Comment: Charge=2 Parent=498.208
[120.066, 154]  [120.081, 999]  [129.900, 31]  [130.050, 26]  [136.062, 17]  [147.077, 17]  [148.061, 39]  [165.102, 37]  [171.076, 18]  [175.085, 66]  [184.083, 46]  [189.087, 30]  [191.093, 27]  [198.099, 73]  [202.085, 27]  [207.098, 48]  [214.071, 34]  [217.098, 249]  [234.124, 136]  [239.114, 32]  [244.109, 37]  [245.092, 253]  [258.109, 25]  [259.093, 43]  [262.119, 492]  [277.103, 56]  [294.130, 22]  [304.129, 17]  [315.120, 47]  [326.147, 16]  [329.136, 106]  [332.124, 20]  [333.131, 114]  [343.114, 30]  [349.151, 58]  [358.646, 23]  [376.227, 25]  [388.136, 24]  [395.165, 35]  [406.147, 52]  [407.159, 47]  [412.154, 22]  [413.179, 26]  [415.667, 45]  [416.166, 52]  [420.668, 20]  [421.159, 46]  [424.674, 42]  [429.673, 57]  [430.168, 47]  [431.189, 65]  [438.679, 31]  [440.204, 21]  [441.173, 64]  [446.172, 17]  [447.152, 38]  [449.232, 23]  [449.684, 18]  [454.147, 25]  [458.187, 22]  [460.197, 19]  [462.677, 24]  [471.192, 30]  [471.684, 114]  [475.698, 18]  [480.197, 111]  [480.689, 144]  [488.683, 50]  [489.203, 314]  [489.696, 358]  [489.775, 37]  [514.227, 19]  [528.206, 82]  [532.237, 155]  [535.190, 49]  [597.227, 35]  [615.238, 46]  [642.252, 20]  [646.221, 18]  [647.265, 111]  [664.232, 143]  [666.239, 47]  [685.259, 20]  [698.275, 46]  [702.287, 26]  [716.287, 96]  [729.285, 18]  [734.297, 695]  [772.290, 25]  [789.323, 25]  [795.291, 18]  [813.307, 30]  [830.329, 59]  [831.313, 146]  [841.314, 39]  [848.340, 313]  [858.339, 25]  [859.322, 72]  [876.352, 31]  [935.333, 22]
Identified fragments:
mz,ion
120.066,y(1)
207.098,y(2)
294.130,y(3)
431.189,y(4)
532.237,y(5)
647.265,y(6)
734.297,y(7)
848.340,y(8)
424.674,y(8)²⁺
262.119,b(2)
349.151,b(3)
702.287,b(6)
789.323,b(7)
395.165,b(7)²⁺
876.352,b(8)
438.679,b(8)²⁺
189.087,y(2)-H2O
413.179,y(4)-H2O
514.227,y(5)-H2O
716.287,y(7)-H2O
358.646,y(7)-H2O²⁺
830.329,y(8)-H2O
831.313,y(8)-NH3
415.667,y(8)-H2O²⁺
244.109,b(2)-H2O
245.092,b(2)-NH3
332.124,b(3)-NH3
446.172,b(4)-H2O
447.152,b(4)-NH3
685.259,b(6)-NH3
772.290,b(7)-NH3
858.339,b(8)-H2O
859.322,b(8)-NH3
429.673,b(8)-H2O²⁺
430.168,b(8)-NH3²⁺
234.124,a(2)
489.203,parent-H2O²⁺
489.696,parent-NH3²⁺
239.114,int(TH)
326.147,int(THS)
441.173,int(SDTH)
120.081,F immonium
Proposed sequence: FNSDTHSST
Est. probability: 99%
PTMs: none | Elemental formula: C40H58N12O18 | Taxon: Homo sapiens | Observed mass: 994.401 Da

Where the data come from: Species sampled: Homo sapiens. Conditions of this sample: strain: A375; material: melanoma cells; genotype: wild type; extract: MHC class I immunopeptides (mild acid elution); method: Orbitrap Astral, data dependent acquisition. These are peptides measured without any protease digest. The peptide ions were fragmented by HCD.